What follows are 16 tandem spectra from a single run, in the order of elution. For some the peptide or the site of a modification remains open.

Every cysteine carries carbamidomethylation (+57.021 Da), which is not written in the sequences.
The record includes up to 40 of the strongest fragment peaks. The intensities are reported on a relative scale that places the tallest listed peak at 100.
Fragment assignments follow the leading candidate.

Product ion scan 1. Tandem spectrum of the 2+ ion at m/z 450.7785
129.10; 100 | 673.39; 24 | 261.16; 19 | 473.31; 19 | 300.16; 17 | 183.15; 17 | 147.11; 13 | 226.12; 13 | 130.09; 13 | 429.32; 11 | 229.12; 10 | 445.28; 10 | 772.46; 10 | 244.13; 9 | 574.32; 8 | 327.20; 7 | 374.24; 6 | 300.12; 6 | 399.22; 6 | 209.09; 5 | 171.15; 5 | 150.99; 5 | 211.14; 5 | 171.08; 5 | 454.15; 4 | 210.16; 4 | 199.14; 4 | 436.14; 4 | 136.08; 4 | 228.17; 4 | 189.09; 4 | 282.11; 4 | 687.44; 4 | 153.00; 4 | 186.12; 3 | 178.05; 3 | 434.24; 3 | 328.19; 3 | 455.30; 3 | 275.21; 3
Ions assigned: y1 +K (147.11), y2 +N (261.16), y3 +I (374.24), y6 +ADL (673.39), y7 +V (772.46), b2 +KV (228.17), y1-H2O (129.10), y1-NH3 (130.09), y2-NH3 (244.13), b2-H2O (210.16), b2-NH3 (211.14), int(ADL) (300.16), int(VADL) (399.22)
Best match: KVADLINK
Estimated probability: 0.65
Lower-ranked matches: KAVDLINK, 0.10
Two adjacent residues could be the other way round.

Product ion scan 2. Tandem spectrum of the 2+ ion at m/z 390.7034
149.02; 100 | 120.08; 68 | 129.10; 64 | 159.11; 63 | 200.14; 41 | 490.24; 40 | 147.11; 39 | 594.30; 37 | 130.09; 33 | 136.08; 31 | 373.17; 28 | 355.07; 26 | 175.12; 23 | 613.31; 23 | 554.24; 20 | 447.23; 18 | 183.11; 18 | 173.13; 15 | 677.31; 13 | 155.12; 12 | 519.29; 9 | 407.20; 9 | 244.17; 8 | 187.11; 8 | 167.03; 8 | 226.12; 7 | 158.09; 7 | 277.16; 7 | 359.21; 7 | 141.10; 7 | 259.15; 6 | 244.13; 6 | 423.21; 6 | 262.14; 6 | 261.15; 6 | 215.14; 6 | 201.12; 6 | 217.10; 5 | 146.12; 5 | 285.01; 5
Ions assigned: no assignments
Best match: unidentified

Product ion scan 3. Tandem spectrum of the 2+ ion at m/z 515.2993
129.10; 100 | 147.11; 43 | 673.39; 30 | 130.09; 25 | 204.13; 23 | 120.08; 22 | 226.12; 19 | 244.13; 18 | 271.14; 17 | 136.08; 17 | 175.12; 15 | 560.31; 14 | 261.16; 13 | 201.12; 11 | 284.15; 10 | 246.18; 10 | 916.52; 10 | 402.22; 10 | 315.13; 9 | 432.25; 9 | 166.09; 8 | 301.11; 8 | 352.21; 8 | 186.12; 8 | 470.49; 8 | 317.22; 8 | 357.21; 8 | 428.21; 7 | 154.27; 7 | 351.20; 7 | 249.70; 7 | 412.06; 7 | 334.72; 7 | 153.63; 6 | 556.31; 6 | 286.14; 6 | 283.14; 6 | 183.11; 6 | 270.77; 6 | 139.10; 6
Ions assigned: y1 +K (147.11), y2 +V (246.18), y3 +A (317.22), y4 +D (432.25), y5 +Q (560.31), y6 +L (673.39), y8 +DK (916.52), b3 +LDK (357.21), y1-H2O (129.10), y1-NH3 (130.09), a2 (201.12), int(DAV) (286.14), int(QDA) (315.13), int(LQDA) (428.21)
Best match: LDKLQDAVK
Estimated probability: 0.99

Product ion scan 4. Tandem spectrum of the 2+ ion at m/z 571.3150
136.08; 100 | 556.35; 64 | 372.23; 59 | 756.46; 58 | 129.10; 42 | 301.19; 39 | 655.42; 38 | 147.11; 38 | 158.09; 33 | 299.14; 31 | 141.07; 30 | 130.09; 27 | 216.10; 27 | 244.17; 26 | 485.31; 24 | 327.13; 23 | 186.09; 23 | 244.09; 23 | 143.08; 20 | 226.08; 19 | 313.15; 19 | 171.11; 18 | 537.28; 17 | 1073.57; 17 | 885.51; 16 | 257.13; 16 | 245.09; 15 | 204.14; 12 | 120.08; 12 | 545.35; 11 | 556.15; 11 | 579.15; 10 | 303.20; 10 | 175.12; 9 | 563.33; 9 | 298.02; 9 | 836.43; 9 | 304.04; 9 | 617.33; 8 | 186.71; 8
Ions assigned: no assignments
Best match: not identified

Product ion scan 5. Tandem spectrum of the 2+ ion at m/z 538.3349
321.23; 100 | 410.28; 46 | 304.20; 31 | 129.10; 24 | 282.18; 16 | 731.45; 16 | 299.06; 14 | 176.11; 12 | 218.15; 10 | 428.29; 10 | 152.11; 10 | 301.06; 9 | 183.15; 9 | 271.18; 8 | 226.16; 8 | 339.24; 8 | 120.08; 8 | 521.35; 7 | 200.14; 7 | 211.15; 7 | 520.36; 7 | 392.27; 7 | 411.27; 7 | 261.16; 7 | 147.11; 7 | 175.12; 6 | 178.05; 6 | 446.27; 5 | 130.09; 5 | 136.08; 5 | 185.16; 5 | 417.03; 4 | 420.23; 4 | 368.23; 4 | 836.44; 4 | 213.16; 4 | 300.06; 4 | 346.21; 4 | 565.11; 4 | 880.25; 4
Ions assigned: no assignments
Best match: not identified

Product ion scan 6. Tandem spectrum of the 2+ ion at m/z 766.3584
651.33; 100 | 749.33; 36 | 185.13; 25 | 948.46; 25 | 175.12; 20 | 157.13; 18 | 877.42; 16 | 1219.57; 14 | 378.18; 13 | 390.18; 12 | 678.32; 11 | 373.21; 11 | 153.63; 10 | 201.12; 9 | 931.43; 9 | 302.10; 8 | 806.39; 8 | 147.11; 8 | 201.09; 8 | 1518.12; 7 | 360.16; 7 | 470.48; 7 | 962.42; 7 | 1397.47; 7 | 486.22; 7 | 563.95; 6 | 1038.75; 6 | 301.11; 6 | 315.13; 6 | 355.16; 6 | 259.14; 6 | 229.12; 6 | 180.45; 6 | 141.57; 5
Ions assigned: no assignments
Best match: unassigned

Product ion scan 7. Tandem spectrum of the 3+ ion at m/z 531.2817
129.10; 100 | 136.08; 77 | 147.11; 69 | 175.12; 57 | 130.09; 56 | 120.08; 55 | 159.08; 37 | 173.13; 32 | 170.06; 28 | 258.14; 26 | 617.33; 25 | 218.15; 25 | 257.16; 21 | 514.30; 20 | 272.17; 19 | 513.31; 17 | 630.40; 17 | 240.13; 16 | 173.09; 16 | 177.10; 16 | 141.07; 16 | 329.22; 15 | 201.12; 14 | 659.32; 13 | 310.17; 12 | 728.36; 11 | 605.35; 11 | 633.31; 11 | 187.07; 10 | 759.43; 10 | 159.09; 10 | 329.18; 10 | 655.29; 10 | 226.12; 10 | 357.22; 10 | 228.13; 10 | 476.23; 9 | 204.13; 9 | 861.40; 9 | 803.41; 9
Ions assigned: y1 +K (147.11), y2 +A (218.15), y4 +EE (476.23), b6 (630.40), b7 +E (759.43), y1-H2O (129.10), y1-NH3 (130.09), y2-NH3 (201.12), y3-H2O (329.18), y7-H2O (728.36), b5-H2O (513.31), b5-NH3 (514.30), b5-H2O^2 (257.16), F immonium (120.08)
Best match: KFLAAVESGNVEEAK
Estimated probability: 0.90

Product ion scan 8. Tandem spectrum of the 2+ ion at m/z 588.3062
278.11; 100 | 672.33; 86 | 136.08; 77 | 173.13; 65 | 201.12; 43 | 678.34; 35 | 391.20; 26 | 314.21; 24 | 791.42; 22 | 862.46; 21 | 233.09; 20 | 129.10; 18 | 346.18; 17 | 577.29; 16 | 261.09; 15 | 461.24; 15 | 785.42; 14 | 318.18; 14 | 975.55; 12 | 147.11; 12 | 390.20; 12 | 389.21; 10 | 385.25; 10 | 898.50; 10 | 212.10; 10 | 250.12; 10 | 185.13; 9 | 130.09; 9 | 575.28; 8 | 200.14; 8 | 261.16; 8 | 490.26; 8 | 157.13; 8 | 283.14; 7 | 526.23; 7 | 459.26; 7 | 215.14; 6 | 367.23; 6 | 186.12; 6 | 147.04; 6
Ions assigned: no assignments
Best match: no confident match

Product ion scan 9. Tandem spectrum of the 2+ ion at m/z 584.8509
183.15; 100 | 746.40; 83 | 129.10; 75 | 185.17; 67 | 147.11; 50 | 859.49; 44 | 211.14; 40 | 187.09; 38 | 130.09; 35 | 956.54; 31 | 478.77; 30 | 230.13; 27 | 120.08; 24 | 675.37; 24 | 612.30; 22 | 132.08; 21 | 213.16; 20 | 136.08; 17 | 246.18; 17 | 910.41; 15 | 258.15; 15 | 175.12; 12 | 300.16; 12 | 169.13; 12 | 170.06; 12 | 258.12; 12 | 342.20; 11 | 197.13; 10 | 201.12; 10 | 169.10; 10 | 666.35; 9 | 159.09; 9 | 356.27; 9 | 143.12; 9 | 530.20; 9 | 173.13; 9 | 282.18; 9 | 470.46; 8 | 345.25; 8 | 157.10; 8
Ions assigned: y1 +K (147.11), y2 +V (246.18), y3 +V (345.25), y6 +NTD (675.37), y7 +A (746.40), y8 +L (859.49), y9 +P (956.54), y9^2 (478.77), b2 +LV (213.16), y1-H2O (129.10), y1-NH3 (130.09), a2 (185.17), int(VP-CO) (169.13), int(PL-CO) (183.15), int(VP) (197.13), int(PL) (211.14), int(PLA) (282.18), int(PLANTD) (612.30)
Best match: LVPLANTDVVK
Estimated probability: 0.99

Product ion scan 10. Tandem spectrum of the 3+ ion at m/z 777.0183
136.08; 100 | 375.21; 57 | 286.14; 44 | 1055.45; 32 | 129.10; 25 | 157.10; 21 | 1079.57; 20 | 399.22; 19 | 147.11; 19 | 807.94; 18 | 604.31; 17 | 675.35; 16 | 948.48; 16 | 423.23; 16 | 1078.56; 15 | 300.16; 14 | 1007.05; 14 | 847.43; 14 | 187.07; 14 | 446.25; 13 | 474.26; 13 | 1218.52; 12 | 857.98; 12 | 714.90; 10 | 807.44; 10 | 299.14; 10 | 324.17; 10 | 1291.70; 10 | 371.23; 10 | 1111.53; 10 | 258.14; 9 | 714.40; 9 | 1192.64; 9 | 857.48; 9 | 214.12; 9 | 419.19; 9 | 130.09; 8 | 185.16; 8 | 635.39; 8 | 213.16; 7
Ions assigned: y1 +K (147.11), y3 +PM (375.21), y4 +A (446.25), y6 +GT (604.31), y7 +A (675.35), y9 +AT (847.43), y10 +T (948.48), b10 (1055.45), b11 +Y (1218.52), y1-H2O (129.10), y1-NH3 (130.09), int(GE) (187.07), Y immonium (136.08)
Best match: YGENPHQSAAYYTATAGTAPMK
Estimated probability: 0.90

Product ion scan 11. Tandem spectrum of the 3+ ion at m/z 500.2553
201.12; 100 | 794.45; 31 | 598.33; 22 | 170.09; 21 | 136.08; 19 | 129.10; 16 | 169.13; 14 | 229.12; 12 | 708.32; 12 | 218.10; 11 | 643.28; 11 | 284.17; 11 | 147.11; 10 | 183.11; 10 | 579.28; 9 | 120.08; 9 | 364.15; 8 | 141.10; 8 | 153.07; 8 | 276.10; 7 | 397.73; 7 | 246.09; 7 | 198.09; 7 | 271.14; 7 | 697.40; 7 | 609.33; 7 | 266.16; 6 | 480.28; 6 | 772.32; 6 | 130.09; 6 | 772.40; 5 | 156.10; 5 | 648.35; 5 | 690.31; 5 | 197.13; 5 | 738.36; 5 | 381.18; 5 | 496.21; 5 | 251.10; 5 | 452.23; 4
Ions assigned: no assignments
Best match: unassigned

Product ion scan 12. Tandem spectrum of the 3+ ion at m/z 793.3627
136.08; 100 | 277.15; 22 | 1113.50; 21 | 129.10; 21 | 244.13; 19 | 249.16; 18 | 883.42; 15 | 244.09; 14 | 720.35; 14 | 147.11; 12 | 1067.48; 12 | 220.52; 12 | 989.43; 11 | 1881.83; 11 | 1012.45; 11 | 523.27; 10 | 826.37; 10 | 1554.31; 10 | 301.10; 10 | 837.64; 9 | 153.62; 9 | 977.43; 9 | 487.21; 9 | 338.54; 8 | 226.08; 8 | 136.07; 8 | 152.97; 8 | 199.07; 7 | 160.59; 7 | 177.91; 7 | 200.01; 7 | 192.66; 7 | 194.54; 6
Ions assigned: y1 +K (147.11), y6 (720.35), y7 +Y (883.42), y8 +E (1012.45), y9 +T (1113.50), b8 (826.37), b9 +Y (989.43), y1-H2O (129.10), y2-H2O (244.13), int(NE-H2O) (226.08), int(NE) (244.09), int(YL-CO) (249.16), int(YL) (277.15), Y immonium (136.08)
Best match: SPNANENVYYLTEYSNEKDK
Estimated probability: 0.90

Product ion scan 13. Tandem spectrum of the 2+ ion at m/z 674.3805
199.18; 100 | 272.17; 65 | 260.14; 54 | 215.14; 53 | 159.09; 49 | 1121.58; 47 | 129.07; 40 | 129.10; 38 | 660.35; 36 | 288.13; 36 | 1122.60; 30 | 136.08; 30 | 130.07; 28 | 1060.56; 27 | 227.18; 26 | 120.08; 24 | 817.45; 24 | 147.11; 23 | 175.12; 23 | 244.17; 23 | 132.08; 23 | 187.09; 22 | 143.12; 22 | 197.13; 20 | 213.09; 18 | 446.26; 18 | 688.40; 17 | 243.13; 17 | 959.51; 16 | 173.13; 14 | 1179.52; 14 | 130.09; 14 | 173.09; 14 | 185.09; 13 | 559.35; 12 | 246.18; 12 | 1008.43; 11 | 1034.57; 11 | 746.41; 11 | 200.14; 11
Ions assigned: y1 +K (147.11), y2 +P (244.17), y4 +TT (446.26), y5 +I (559.35), y10 (1034.57), y11 +S (1121.58), b2 +LI (227.18), y1-H2O (129.10), y1-NH3 (130.09), a2 (199.18)
Best match: LISSGSMLITTPK
Estimated probability: 0.95

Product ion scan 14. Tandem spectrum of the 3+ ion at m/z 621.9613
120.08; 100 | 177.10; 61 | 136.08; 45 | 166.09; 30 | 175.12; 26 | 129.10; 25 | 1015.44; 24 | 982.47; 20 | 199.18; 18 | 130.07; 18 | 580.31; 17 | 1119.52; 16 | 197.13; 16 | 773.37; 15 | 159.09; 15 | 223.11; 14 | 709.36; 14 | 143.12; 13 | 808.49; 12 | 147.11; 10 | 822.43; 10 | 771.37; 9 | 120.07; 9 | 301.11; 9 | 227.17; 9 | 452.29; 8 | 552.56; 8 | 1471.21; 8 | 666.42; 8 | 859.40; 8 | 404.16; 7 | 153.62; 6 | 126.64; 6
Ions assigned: y1 +R (175.12), y4 +YIE (580.31), y5 +E (709.36), y6 +I (822.43), y7 +C (982.47), y8 +H (1119.52), y12^2 (773.37), a2 (177.10), F immonium (120.08), Y immonium (136.08)
Best match: GFNPSELHCIEYIER
Estimated probability: 0.99

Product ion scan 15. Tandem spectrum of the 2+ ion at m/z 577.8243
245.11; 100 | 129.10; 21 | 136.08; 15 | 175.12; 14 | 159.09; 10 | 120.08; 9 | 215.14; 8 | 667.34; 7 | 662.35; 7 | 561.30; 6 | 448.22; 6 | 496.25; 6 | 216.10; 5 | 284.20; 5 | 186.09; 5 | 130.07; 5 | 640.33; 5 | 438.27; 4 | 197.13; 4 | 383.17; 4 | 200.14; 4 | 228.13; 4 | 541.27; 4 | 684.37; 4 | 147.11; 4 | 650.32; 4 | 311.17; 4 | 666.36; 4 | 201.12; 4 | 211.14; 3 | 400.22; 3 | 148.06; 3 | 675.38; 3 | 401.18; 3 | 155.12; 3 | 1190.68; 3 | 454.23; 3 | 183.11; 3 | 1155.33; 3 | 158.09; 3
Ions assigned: y1 +E (148.06), y2 +P (245.11), b2 +NA (186.09), b4 +NT (401.18), b7 +LVA (684.37), b4-H2O (383.17), b5-H2O (496.25), b7-H2O (666.36), b7-NH3 (667.34), a2 (158.09), int(TL-H2O) (197.13), int(IP) (211.14), int(TL) (215.14), int(NT) (216.10), int(LVA) (284.20), int(ANTL) (400.22)
Best match: NANTLVAIIPE
Estimated probability: 0.90

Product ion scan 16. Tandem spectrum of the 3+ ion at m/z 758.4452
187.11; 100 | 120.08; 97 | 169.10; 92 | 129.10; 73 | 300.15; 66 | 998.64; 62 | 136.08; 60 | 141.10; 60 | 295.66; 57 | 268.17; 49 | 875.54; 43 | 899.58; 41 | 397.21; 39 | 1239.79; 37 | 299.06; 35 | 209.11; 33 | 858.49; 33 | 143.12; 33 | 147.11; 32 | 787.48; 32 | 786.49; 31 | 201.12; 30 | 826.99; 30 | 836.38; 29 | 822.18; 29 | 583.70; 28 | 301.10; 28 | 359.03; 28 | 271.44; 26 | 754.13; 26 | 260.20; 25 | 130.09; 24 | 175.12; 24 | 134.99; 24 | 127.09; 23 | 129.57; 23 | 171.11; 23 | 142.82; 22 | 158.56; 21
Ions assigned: no assignments
Best match: no reliable match

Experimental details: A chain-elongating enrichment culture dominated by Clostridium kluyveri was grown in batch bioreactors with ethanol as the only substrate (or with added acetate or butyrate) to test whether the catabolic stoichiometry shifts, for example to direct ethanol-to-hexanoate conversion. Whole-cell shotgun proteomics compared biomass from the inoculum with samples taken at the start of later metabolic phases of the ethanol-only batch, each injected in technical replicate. Recorded for this sample: organism: Clostridium kluyveri-dominated enrichment culture; material: cell pellet; medium: mineral medium. Peptides were generated by digestion with trypsin. Fragmentation by HCD; spectra measured on Q Exactive.